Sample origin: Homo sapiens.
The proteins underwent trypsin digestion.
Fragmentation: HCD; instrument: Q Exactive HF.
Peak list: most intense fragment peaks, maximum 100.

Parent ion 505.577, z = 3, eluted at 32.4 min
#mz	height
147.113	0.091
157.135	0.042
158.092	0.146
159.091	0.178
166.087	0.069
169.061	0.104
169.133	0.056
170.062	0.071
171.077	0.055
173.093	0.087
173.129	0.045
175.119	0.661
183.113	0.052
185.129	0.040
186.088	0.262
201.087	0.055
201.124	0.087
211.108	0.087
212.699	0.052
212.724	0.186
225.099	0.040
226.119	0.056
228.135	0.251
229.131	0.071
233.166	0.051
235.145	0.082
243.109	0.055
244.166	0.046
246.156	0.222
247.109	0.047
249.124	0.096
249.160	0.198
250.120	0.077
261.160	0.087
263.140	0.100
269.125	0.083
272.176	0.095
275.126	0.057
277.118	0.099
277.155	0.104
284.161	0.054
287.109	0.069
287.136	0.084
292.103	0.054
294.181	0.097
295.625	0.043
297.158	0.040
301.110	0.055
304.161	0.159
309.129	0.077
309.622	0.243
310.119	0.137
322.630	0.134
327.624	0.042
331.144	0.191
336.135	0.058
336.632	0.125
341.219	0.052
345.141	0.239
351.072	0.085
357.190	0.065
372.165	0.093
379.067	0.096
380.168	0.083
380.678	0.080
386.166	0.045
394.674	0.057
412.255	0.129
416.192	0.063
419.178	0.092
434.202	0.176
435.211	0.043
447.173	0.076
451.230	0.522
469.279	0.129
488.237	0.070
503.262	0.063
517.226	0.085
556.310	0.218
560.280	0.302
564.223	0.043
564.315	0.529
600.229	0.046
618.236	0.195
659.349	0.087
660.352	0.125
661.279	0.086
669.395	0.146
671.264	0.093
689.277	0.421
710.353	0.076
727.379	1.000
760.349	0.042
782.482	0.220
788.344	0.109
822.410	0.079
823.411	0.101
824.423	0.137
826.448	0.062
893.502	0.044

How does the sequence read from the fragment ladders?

Neutral precursor mass: 1513.709 Da, from m/z 505.577 at charge 3+.

y ions read from the C-terminal end; the starting point is water plus a proton (19.018):
y1 175.119: +156.101 = R
y2 304.161: +129.042 = E
y3 451.230: +147.069 = F
y4 564.315: +113.085 = L/I
y5 727.379: +163.064 = Y
y6 826.448: +99.069 = V
Taking the last y ion from MH+ leaves 688.27 = a stretch of undetermined residues

b ions read from the N-terminal end; the starting point is a proton (1.007):
b 310.119: +309.112 = a stretch of undetermined residues
b 447.173: +137.054 = H
b 618.236: +171.063 = a gap that may be G + N (this step gives no order)
b 689.277: +71.041 = A
b 788.344: +99.067 = V

What the steps support is (309.112 Da)H(171.063 Da)AVYLFER; they leave the rest open. I and L are not distinguished.

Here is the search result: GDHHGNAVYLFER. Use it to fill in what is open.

309.112 Da is GDH, whose residues add up to 309.107.
171.063 Da is GN, whose residues add up to 171.064.
The whole peptide comes to 1513.706 Da, against 1513.709 measured.

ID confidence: 99%
Matched peaks: 727.379 y5 | 175.119 y1 | 564.315 y4 | 451.230 y3 | 689.277 b7 | 186.088 internal-NA | 309.622 b6++ | 345.141 b7++ | 249.160 internal-YL-CO | 618.236 b6 | 434.202 y3-NH3 | 304.161 y2 | 158.092 y1-NH3 | 310.119 b3 | 336.632 b7-NH3++ | 788.344 b8 | 277.155 internal-YL | 263.140 internal-VY | 277.118 internal-FE | 249.124 internal-FE-CO | 671.264 b7-H2O | 419.178 a4 | 261.160 internal-LF | 661.279 a7 | 287.136 y2-NH3 | 380.168 internal-HGNA | 235.145 internal-VY-CO | 309.129 internal-HGN | 710.353 y5-NH3 | 447.173 b4 | 826.448 y6 | 336.135 b7-H2O++ | 394.674 b8++ | 275.126 internal-HH | 226.119 y3++ | 301.110 b6-NH3++ | 243.109 internal-GNA | 292.103 b3-H2O | 233.166 internal-LF-CO | 600.229 b6-H2O | 386.166 b8-NH3++ | 760.349 a8